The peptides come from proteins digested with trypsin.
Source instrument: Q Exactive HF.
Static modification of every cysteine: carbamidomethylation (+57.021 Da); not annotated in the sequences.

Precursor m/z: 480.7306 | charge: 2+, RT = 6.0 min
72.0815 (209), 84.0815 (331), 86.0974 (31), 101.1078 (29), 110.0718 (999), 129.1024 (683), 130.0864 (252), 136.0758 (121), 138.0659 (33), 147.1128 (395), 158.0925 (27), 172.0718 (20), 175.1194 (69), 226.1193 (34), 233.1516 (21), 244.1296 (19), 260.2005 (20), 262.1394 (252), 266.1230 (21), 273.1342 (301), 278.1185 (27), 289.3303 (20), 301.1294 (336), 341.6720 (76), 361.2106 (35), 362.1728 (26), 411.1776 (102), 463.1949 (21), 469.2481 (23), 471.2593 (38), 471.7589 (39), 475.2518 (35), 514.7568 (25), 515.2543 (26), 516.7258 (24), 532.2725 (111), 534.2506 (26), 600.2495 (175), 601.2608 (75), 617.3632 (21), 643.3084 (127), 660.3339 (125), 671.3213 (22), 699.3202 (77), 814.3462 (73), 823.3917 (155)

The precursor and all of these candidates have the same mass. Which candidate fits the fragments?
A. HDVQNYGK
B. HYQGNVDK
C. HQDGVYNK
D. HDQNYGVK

B: HYQGNVDK.

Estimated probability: 99%
Ions assigned: immonium H (110.0718) | y1-H2O (129.1024) | y1 (147.1128) | b2 (301.1294) | immonium K-NH3 (84.0815) | a2 (273.1342) | y1-NH3 (130.0864) | y2 (262.1394) | immonium V (72.0815) | b5 (600.2495) | y7 (823.3917) | y6-NH3 (643.3084) | y6 (660.3339) | immonium Y (136.0758) | y5 (532.2725) | b3-H2O (411.1776) | b6 (699.3202) | b7 (814.3462) | y3 (361.2106) | y4 (475.2518) | immonium K (101.1078) | a6 (671.3213) | int YQGN (463.1949) | int GN (172.0718) | y2-H2O (244.1296)